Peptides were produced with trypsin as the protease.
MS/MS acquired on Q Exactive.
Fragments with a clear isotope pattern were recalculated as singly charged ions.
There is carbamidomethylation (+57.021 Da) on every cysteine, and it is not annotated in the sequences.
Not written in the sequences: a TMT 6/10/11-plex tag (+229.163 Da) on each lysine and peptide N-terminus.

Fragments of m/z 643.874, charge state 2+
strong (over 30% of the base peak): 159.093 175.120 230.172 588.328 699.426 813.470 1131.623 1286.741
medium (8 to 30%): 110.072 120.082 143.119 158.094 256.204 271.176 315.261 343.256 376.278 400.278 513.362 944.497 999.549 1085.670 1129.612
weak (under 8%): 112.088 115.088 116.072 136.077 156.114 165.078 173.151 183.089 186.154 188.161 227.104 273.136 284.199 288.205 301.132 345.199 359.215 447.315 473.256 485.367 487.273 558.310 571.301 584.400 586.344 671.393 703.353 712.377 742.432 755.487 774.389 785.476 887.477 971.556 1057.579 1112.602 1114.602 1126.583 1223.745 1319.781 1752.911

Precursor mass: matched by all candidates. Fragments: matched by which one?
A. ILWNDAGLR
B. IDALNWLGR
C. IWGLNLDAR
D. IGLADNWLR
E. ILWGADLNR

Which one? D, IGLADNWLR. Matching the b and y ions to the spectrum gives 5 for A, 3 for B, 6 for C, 14 for D and 4 for E.

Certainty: confident
Fragment matches:
112.088,imm(R-NH3)
158.094,y1-NH3
159.093,imm(W)
175.120,y1
230.172,intact tag
271.176,y2-NH3
273.136,int. NW-CO
288.205,y2
301.132,int. NW
315.261,a1
343.256,b1
400.278,b2
485.367,a3
513.362,b3
571.301,y4-NH3
584.400,b4
588.328,y4
699.426,b5
703.353,y5
774.389,y6
785.476,a6
813.470,b6
887.477,y7
944.497,y8
971.556,a7
999.549,b7
1286.741,parent